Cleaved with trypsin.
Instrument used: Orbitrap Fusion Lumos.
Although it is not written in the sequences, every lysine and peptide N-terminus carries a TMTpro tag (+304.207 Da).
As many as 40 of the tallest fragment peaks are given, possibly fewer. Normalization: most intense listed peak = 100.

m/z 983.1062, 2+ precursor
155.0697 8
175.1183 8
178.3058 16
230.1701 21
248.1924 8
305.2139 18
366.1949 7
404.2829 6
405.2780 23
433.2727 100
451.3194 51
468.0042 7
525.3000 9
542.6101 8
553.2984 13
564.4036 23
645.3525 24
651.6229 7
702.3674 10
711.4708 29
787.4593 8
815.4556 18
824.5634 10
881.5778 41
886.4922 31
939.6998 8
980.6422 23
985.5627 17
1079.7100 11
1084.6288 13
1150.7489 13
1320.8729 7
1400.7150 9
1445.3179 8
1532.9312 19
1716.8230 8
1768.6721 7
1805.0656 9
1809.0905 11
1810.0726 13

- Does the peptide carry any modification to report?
  None to report.

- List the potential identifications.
  QPDGIAVVGIFLK
Posterior probability: 99%

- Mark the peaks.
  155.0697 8 unassigned
175.1183 8 unassigned
178.3058 16 unassigned
230.1701 21 unassigned
248.1924 8 unassigned
305.2139 18 whole tag
366.1949 7 unassigned
404.2829 6 unassigned
405.2780 23 a1
433.2727 100 b1
451.3194 51 y1
468.0042 7 unassigned
525.3000 9 unassigned
542.6101 8 unassigned
553.2984 13 internal-PDGIAV
564.4036 23 y2
645.3525 24 b3
651.6229 7 unassigned
702.3674 10 b4
711.4708 29 y3
787.4593 8 a5
815.4556 18 b5
824.5634 10 y4
881.5778 41 y5
886.4922 31 b6
939.6998 8 unassigned
980.6422 23 y6
985.5627 17 b7
1079.7100 11 y7
1084.6288 13 b8
1150.7489 13 y8
1320.8729 7 unassigned
1400.7150 9 unassigned
1445.3179 8 unassigned
1532.9312 19 y12
1716.8230 8 unassigned
1768.6721 7 unassigned
1805.0656 9 unassigned
1809.0905 11 unassigned
1810.0726 13 unassigned

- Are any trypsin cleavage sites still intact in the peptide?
  It has none.

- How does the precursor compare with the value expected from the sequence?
  The deviation from the calculated m/z of 983.1051 is +1.2 ppm.

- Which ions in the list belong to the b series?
  b1, b3, b4, b5, b6, b7 and b8.